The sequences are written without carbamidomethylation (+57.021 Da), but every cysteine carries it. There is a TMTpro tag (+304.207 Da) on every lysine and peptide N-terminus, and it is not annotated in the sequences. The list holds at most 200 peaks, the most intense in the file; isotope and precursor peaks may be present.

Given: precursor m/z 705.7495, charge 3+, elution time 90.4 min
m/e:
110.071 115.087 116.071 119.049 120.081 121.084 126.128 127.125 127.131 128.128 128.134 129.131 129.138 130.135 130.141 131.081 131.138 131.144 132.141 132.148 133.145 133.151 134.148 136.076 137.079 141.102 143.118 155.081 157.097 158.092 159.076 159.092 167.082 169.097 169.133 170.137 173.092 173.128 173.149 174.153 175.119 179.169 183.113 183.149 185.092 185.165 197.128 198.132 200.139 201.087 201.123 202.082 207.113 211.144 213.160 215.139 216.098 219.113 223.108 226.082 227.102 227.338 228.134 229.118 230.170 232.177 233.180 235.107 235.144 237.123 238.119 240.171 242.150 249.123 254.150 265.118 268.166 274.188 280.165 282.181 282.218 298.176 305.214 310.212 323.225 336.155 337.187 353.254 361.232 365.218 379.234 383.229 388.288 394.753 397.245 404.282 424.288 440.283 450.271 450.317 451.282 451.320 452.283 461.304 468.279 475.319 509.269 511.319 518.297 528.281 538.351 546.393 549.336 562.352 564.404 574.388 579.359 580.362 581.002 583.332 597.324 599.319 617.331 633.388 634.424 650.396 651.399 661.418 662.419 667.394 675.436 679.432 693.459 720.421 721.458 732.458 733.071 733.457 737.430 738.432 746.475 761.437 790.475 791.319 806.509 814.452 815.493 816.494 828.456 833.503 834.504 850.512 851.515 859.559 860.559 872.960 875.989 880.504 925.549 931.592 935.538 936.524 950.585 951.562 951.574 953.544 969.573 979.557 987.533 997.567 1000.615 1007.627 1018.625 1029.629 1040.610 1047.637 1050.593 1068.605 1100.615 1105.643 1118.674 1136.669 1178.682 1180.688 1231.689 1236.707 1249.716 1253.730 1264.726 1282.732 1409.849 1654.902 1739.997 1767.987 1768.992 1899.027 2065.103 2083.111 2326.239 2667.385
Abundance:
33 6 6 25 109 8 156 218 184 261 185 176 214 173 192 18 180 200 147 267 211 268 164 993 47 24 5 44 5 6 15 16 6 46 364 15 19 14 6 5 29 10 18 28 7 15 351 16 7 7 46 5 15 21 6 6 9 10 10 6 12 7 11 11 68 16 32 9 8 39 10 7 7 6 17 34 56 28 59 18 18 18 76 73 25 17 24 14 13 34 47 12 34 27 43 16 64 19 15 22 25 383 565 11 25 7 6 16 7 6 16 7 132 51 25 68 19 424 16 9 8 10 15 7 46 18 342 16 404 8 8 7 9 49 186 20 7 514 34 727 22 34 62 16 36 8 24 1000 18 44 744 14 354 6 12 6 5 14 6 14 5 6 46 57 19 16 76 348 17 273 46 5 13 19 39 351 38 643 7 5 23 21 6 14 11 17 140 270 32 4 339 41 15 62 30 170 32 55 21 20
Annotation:
y1 451.32
y2 580.36
y3 651.40
y4 738.43
y5 851.52
y6 950.59
y7 1047.64
y8 1118.67
b1 452.28
b2 549.34
b3 662.42
b4 733.46
b5 834.50
b6 997.57
b7 1068.61
b9 1264.73
y2-18 562.35
y3-18 633.39
y4-18 720.42
y5-18 833.50
y7-18 1029.63
b5-18 816.49
b6-18 979.56
b7-18 1050.59
a1 424.29
a3 634.42
a5 806.51
a6 969.57
a7 1040.61
internal SA-28 131.08
internal AP-28 141.10
internal AT-18 155.08
internal SA 159.08
internal AP 169.10
internal PV-28 169.13
internal AT 173.09
internal IS-28 173.13
internal IS-18 183.11
internal PL-28 183.15
internal VI-28 185.17
internal PV 197.13
internal AE 201.09
internal IS 201.12
internal YA-28 207.11
internal PL 211.14
internal VI 213.16
internal YA 235.11
internal TY-28 237.12
internal TY 265.12
internal APV 268.17
internal PLA 282.18
internal PVI 310.21
internal ATY 336.16
internal PLAT 383.23
internal PVIS 397.25
internal PVISA 468.28
internal PVISAE 597.32
internal PLATYA 617.33
immonium F 120.08
immonium Y 136.08
cleaved tag 305.21
tag reporter 126.13
tag reporter 127.13
tag reporter 127.13
tag reporter 128.13
tag reporter 128.13
tag reporter 129.13
tag reporter 129.14
tag reporter 130.14
tag reporter 130.14
tag reporter 131.14
tag reporter 131.14
tag reporter 132.14
tag reporter 132.15
tag reporter 133.15
tag reporter 133.15
tag reporter 134.15
immonium F+i 121.08
immonium Y+i 137.08
internal PV-28+i 170.14
internal PV+i 198.13
First choice: FPLATYAPVISAEK - very strong, 99%
Error: -0.3 ppm
Backbone bonds with an ion: 13 of 13
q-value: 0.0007
Neutral mass: 2114.227 Da
Cleavage: one end was not made by the enzyme

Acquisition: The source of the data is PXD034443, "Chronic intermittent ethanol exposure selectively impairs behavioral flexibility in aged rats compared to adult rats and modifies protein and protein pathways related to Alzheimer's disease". The sample is from Rattus norvegicus. Recorded for this sample: material: hippocampus; time: young adult (8 weeks old at start); tmt mix: ethanol gavage and water gavage rats; fraction: 19. Digestion of the proteins employed trypsin. The instrument used was Q Exactive HF.